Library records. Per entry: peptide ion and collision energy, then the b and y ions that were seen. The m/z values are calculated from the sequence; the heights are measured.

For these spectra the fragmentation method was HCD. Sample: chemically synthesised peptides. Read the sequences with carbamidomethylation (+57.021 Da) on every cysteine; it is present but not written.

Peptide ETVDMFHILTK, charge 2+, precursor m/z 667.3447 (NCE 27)
147.113; 24 (y1+)
231.098; 36 (b2+)
248.160; 45 (y2+)
330.166; 4 (b3+)
361.245; 38 (y3+)
379.732; 1 (y6++)
445.193; 15 (b4+)
445.252; 15 (y7++)
474.329; 26 (y4+)
502.765; 26 (y8++)
552.299; 74 (y9++)
576.233; 6 (b5+)
602.823; 36 (y10++)
611.388; 52 (y5+)
723.302; 3 (b6+)
758.456; 64 (y6+)
860.361; 13 (b7+)
889.496; 40 (y7+)
973.445; 17 (b8+)
1004.523; 100 (y8+)
1086.529; 17 (b9+)
1103.592; 52 (y9+)
1187.577; 8 (b10+)
1204.639; 3 (y10+)

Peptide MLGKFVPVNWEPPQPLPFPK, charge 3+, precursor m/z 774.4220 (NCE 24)
147.113; 1 (y1+)
244.166; 5 (y2+)
245.132; 2 (b2+)
302.153; 1 (b3+)
349.715; 1 (y6++)
387.223; 1 (b7++)
391.234; 1 (y3+)
413.745; 1 (y7++)
430.248; 1 (b4+)
462.271; 3 (y8++)
488.287; 5 (y4+)
493.778; 3 (b9++)
510.797; 100 (y9++)
575.319; 1 (y10++)
577.317; 2 (b5+)
586.818; 7 (b10++)
601.371; 1 (y5+)
651.339; 7 (b11++)
668.358; 1 (y11++)
676.385; 20 (b6+)
698.424; 6 (y6+)
699.866; 1 (b12++)
725.380; 1 (y12++)
773.438; 1 (b7+)
774.914; 1 (y13++)
812.421; 1 (b14++)
823.440; 2 (y14++)
826.482; 1 (y7+)
872.506; 6 (b8+)
917.490; 1 (b16++)
923.535; 9 (y8+)
986.549; 15 (b9+)
1020.588; 56 (y9+)
1039.067; 1 (y18++)
1039.550; 1 (b18++)
1095.609; 1 (y19++)
1149.630; 4 (y10+)
1172.629; 4 (b10+)
1301.671; 20 (b11+)
1335.710; 2 (y11+)
1449.753; 1 (y12+)
1623.835; 1 (b14+)

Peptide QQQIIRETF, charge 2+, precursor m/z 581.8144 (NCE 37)
166.086; 31 (y1+)
257.124; 20 (b2+)
267.134; 9 (y2+)
385.183; 5 (b3+)
448.751; 2 (b7++)
499.275; 22 (b8++)
552.278; 61 (y4+)
665.362; 100 (y5+)
767.452; 2 (b6+)
778.446; 76 (y6+)
906.504; 99 (y7+)
1034.563; 8 (y8+)

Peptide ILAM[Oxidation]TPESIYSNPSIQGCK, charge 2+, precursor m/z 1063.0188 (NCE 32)
147.113; 5 (y1+)
227.175; 23 (b2+)
298.213; 28 (b3+)
307.143; 7 (y2+)
364.165; 23 (y3+)
445.248; 12 (b4+)
492.223; 31 (y4+)
546.296; 8 (b5+)
605.308; 9 (y5+)
677.327; 3 (y12++)
692.340; 8 (y6+)
772.391; 8 (b7+)
789.392; 100 (y7+)
790.375; 28 (y14++)
840.898; 4 (y15++)
859.423; 2 (b8+)
903.435; 22 (y8+)
990.467; 36 (y9+)
1153.531; 56 (y10+)
1266.615; 14 (y11+)
1336.645; 2 (b12+)
1353.647; 20 (y12+)
1482.689; 8 (y13+)
1579.742; 75 (y14+)
1680.790; 10 (y15+)

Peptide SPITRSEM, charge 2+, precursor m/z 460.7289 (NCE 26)
150.058; 12 (y1+)
185.092; 25 (b2+)
278.166; 1 (b5++)
279.101; 1 (y2+)
298.176; 7 (b3+)
321.682; 1 (b6++)
366.133; 1 (y3+)
368.687; 8 (y6++)
386.203; 11 (b7++)
399.224; 2 (b4+)
417.213; 100 (y7++)
522.234; 13 (y4+)
555.325; 3 (b5+)
623.282; 67 (y5+)
642.357; 2 (b6+)
736.366; 68 (y6+)
771.400; 14 (b7+)
833.419; 7 (y7+)

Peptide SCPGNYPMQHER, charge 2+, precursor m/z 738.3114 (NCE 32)
175.119; 7 (y1+)
248.070; 19 (b2+)
304.162; 5 (y2+)
345.123; 1 (b3+)
399.190; 6 (y6++)
402.144; 1 (b4+)
441.220; 9 (y3+)
480.721; 4 (y7++)
516.187; 1 (b5+)
537.743; 3 (y8++)
566.254; 6 (y9++)
569.279; 5 (y4+)
614.780; 78 (y10++)
651.255; 1 (b11++)
679.250; 3 (b6+)
694.795; 3 (y11++)
700.320; 6 (y5+)
797.372; 100 (y6+)
960.436; 24 (y7+)
1074.479; 11 (y8+)
1131.500; 18 (y9+)
1228.553; 72 (y10+)

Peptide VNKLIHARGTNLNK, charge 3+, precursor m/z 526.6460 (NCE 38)
147.113; 100 (y1+)
214.119; 13 (b2+)
261.156; 17 (y2+)
455.298; 6 (b4+)
505.778; 26 (y9++)
562.320; 22 (y10++)
602.849; 6 (b11++)
618.862; 31 (y11++)
682.910; 16 (y12++)
739.931; 12 (y13++)
873.490; 9 (y8+)
1010.549; 11 (y9+)
1123.633; 9 (y10+)

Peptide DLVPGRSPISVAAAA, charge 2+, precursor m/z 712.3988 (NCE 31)
161.092; 22 (y2+)
229.118; 100 (b2+)
232.129; 7 (y3+)
303.166; 5 (y4+)
328.187; 45 (b3+)
402.235; 1 (y5+)
468.269; 2 (b9++)
489.267; 2 (y6+)
511.785; 12 (b10++)
548.809; 14 (y12++)
561.319; 19 (b11++)
596.838; 27 (b12++)
632.356; 7 (b13++)
638.362; 3 (b6+)
667.875; 3 (b14++)
725.394; 2 (b7+)
935.531; 9 (b9+)
999.558; 2 (y11+)
1022.563; 12 (b10+)
1096.611; 61 (y12+)
1121.631; 14 (b11+)
1192.668; 16 (b12+)
1263.706; 8 (b13+)

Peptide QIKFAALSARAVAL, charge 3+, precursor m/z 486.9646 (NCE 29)
132.102; 66 (y1+)
203.139; 38 (y2+)
242.150; 7 (b2+)
294.679; 1 (b5++)
302.207; 1 (y3+)
330.197; 6 (b6++)
344.211; 2 (y7++)
370.245; 2 (b3+)
373.245; 10 (y4+)
386.739; 2 (b7++)
400.753; 2 (y8++)
517.313; 4 (b4+)
529.346; 7 (y5+)
543.825; 9 (b10++)
579.343; 16 (b11++)
588.350; 6 (b5+)
600.383; 26 (y6+)
609.372; 3 (y12++)
628.877; 19 (b12++)
659.388; 26 (b6+)
664.396; 21 (b13++)
665.914; 1 (y13++)
687.415; 100 (y7+)
772.472; 2 (b7+)
800.499; 15 (y8+)
859.504; 2 (b8+)
871.536; 3 (y9+)
930.541; 2 (b9+)
942.573; 1 (y10+)
1086.642; 4 (b10+)

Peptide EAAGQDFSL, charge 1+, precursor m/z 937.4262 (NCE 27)
272.124; 27 (b3+)
457.204; 50 (b5+)
572.231; 100 (b6+)
609.288; 24 (y5+)
666.309; 19 (y6+)
719.299; 45 (b7+)
737.346; 41 (y7+)
806.332; 46 (b8+)

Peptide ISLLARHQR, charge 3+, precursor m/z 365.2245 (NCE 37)
175.119; 100 (y1+)
201.123; 71 (b2+)
303.178; 17 (y2+)
314.207; 10 (b3+)
334.191; 10 (y5++)
390.733; 15 (y6++)
440.236; 37 (y3+)
447.275; 20 (y7++)
460.277; 12 (b8++)
490.791; 62 (y8++)

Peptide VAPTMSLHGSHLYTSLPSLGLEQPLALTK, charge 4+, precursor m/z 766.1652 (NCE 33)
147.113; 14 (y1+)
171.113; 26 (b2+)
248.160; 21 (y2+)
268.166; 6 (b3+)
321.713; 12 (y6++)
361.245; 15 (y3+)
432.282; 19 (y4+)
545.366; 6 (y5+)
627.317; 5 (b18+++)
642.419; 100 (y6+)
748.372; 17 (b14++)
770.477; 19 (y7+)
791.888; 14 (b15++)
837.429; 8 (b8+)
848.430; 16 (b16++)
877.460; 6 (b25+++)
899.520; 41 (y8+)
940.472; 35 (b18++)
1012.604; 11 (y9+)
1025.525; 23 (b20++)
1069.625; 32 (y10+)
1695.852; 9 (b16+)

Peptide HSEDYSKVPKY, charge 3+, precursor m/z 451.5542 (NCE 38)
182.081; 57 (y1+)
225.098; 53 (b2+)
310.176; 34 (y2+)
354.141; 17 (b3+)
407.229; 64 (y3+)
469.168; 100 (b4+)
473.717; 6 (b8++)
506.297; 12 (y4+)
522.243; 5 (b9++)
632.231; 30 (b5+)
634.392; 2 (y5+)
719.263; 21 (b6+)
721.424; 4 (y6+)
847.358; 14 (b7+)
946.427; 4 (b8+)